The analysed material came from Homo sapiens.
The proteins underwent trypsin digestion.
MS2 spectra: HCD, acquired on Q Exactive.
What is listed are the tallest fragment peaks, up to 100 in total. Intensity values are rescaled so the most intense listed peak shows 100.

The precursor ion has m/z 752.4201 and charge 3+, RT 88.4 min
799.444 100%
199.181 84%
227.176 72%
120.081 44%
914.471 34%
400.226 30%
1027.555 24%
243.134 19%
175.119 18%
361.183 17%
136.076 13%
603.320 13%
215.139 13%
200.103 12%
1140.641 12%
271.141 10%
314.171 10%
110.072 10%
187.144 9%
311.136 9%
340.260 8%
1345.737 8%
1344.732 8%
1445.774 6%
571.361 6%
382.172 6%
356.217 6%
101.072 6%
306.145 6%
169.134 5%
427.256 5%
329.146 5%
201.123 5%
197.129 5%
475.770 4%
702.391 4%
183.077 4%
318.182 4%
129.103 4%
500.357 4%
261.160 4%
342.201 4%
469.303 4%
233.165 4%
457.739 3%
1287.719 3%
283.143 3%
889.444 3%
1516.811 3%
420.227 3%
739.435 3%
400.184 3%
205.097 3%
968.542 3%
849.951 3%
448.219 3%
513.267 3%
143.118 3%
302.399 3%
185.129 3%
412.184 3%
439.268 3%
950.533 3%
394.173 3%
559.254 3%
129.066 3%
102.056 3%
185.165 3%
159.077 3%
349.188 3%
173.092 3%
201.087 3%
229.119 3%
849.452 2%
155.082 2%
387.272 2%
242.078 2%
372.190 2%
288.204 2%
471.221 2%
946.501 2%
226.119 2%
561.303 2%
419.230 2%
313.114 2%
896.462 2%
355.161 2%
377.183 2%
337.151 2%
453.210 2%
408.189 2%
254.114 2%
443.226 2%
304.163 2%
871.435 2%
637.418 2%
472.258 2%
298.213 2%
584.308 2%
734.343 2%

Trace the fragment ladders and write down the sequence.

Precursor: m/z 752.4201; charge: 3+; neutral mass: 2254.238 Da.

y series, C-terminal residue first, counted from water plus a proton (19.018):
y1 175.119: +156.101 = R
y2 304.163: +129.044 = E
y3 361.183: +57.020 = G
y(n) 603.320: +242.137 = possibly E + L/I, or K + N
y(n) 702.391: +99.071 = V
y(n) 799.444: +97.053 = P
y(n) 914.471: +115.027 = D
y(n) 1027.555: +113.084 = L/I
y(n) 1140.641: +113.086 = L/I
y(n) 1287.719: +147.078 = F
y(n) 1344.732: +57.013 = G
y(n) 1445.774: +101.042 = T
y(n) 1516.811: +71.037 = A
Last y -> MH+ (whole peptide): 738.43 = a gap, not read here

Beginning at a proton (1.007), read the b ions from the N-terminus:
b2 227.176: +226.169 = possibly L/I + L/I
b3 340.260: +113.084 = L/I
b4 469.303: +129.043 = E
b(n) 739.435: +270.132 = possibly N + R
b(n) 968.542: +229.107 = possibly Q + T

What the steps support is {226.169}LE{270.132}ATGFLLDPV{242.137}GER; they leave the rest open. L = Leu or Ile.

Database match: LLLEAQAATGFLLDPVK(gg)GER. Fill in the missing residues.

LL weighs 226.168, for the gap of 226.169.
AQA weighs 270.133, for the gap of 270.132.
K(gg) weighs 242.138, for the gap of 242.137.
Total: 2254.232 Da calculated, 2254.238 Da from the precursor.

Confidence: 99%
Matched peaks: Imm-Q at 101.07, Imm-E at 102.06, Imm-F at 120.08, int. AT-H2O at 155.08, int. TG at 159.08, int. PV-CO at 169.13, int. AT at 173.09, y1 at 175.12, int. EA-H2O at 183.08, int. PV at 197.13, a2 at 199.18, int. AQ at 200.10, int. EA at 201.09, int. LD-CO at 201.12, int. GF at 205.10, int. LE-CO at 215.14, b2 at 227.18, int. LD at 229.12, int. FL-CO at 233.17, int. LE at 243.13, int. FL at 261.16, int. AQA at 271.14, y2 at 304.16, int. TGF at 306.15, int. EAQ-H2O at 311.14, int. LEA at 314.17, int. GFL at 318.18, int. EAQ at 329.15, b3 at 340.26, int. LLD at 342.20, int. LLE at 356.22, y3 at 361.18, int. QAAT at 372.19, int. ATGF at 377.18, int. EAQA at 400.18, y6++ at 400.23, int. TGFL at 419.23, int. LLEA at 427.26, int. PVK(gg) at 439.27, y7++ at 457.74, b4 at 469.30, y4 at 603.32, y5 at 702.39, b7 at 739.44, y6 at 799.44, y15-H2O++ at 849.45, y15-NH3++ at 849.95, y7-H2O at 896.46, y7 at 914.47, b10-H2O at 950.53, b10 at 968.54, y8 at 1027.56, y9 at 1140.64, y10 at 1287.72, y11 at 1344.73, y11 13C at 1345.74, y12 at 1445.77, y13 at 1516.81